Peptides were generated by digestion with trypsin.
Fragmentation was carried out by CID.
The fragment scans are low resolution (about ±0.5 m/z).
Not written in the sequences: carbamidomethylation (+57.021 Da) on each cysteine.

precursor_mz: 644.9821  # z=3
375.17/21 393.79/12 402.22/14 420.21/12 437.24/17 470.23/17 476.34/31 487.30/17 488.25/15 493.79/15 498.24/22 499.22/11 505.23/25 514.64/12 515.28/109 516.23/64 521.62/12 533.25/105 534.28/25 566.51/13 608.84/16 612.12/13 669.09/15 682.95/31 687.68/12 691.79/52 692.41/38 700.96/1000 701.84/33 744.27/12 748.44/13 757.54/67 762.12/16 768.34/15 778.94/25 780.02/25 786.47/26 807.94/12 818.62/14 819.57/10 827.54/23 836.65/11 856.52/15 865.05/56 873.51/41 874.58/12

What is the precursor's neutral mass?
Result 1931.924 Da; calc: (m/z − 1.00728) × 3.

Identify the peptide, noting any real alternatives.
GFNTLPSTEISM[+15.9949]YTLSR
ID confidence: 0.99

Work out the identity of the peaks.
700.96: y12++, 515.28: b5-H2O+, 533.25: b5+, 757.54: y13++, 865.05: y15++, 873.51: y7+, 476.34: y4+, 786.47: y6+, 534.28: b5+ iso1, 827.54: b15-H2O++, 375.17: y3+, 874.58: y7+ iso1

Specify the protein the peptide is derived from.
Voltage-dependent calcium channel gamma-2 subunit (Cacng2, O88602, Mus musculus), residues 259 to 275; it is shared, with other genes numbering 1.

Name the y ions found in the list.
y3, y4, y6, y7, y12, y13 and y15.

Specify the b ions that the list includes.
b5.